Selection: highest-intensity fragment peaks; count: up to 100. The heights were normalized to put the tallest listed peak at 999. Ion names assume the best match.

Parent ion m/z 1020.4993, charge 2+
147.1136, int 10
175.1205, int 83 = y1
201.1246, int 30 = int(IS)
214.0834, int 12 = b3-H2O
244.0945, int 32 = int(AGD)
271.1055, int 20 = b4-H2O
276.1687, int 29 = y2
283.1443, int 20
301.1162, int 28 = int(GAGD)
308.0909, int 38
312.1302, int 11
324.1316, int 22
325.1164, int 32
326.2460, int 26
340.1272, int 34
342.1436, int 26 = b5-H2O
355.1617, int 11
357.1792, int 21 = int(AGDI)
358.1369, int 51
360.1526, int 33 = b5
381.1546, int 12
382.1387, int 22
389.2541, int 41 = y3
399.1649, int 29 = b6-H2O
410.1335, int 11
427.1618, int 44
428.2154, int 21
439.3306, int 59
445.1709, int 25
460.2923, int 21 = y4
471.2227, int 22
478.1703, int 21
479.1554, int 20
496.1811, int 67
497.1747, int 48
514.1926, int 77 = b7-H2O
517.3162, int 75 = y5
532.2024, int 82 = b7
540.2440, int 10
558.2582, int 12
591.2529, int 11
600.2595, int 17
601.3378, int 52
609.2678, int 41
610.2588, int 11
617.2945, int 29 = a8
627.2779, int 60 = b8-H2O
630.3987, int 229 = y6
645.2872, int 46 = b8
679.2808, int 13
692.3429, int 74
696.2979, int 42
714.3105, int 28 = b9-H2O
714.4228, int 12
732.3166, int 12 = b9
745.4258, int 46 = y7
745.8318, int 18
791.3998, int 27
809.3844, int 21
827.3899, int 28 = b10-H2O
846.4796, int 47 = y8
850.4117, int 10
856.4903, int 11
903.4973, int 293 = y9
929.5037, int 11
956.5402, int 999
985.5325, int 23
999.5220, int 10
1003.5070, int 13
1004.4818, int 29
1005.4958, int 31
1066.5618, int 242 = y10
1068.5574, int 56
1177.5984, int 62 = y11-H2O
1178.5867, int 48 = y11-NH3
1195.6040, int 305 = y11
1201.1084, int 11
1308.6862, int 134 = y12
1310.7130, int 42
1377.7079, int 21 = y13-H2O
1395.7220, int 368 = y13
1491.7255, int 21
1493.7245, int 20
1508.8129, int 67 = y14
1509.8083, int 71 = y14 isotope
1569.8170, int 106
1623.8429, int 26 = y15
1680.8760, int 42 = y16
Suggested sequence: SSGGAGDISIEYGTDLGALTR
Confidence: probable, 90%
Other possibilities: nothing close
Chemical formula: C85H138N24O34
Calculated mass: 2038.9807 Da
Precursor error: +1.6 ppm
Cleavages seen: 16 of 20
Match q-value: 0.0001
Residues whose order the peaks leave open: S1-A5

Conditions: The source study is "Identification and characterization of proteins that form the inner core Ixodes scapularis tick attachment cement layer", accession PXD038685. The study covers Ixodes scapularis and Oryctolagus cuniculus. Experimental condition: extract: urea protein extract, trypsin digest. Enzyme: trypsin. Run on Q Exactive HF.